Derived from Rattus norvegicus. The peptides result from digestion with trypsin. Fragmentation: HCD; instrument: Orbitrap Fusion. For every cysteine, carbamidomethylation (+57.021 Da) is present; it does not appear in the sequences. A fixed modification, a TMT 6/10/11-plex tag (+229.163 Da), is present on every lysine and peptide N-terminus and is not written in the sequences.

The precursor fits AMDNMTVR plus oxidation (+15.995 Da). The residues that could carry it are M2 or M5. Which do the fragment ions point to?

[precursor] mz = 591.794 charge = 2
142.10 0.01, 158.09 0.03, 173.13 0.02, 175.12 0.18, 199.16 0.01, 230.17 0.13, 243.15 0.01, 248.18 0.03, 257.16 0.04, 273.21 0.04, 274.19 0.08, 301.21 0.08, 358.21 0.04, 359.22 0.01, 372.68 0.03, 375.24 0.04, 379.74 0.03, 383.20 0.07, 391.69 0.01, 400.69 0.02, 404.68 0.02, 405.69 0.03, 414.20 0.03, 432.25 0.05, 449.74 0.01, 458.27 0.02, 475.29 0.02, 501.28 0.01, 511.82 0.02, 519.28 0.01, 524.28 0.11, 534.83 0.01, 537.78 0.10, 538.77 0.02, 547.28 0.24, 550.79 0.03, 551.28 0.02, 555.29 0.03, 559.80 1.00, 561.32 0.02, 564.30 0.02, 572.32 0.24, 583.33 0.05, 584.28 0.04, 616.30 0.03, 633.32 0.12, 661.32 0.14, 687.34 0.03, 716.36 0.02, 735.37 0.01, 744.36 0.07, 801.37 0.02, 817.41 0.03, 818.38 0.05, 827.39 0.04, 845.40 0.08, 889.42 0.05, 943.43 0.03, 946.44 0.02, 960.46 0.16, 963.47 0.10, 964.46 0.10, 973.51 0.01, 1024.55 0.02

The peptide is AMDNM[Oxidation]TVR; the site is M5. The evidence from b2 at 432.25, b3 at 547.28 and b4 at 661.32 fits M5 and not M2.

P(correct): 99%
Interpreted peaks: 158.09 -> y1-NH3; 175.12 -> y1; 230.17 -> cleaved tag; 257.16 -> y2-NH3; 273.21 -> a1; 274.19 -> y2; 301.21 -> b1; 358.21 -> y3-NH3; 375.24 -> y3; 432.25 -> b2; 458.27 -> y4-CH4SO; 519.28 -> a3; 547.28 -> b3; 559.80 -> parent-CH4SO++; 572.32 -> y5-CH4SO; 633.32 -> a4; 661.32 -> b4; 687.34 -> y6-CH4SO; 744.36 -> b5-CH4SO; 818.38 -> y7-CH4SO; 845.40 -> b6-CH4SO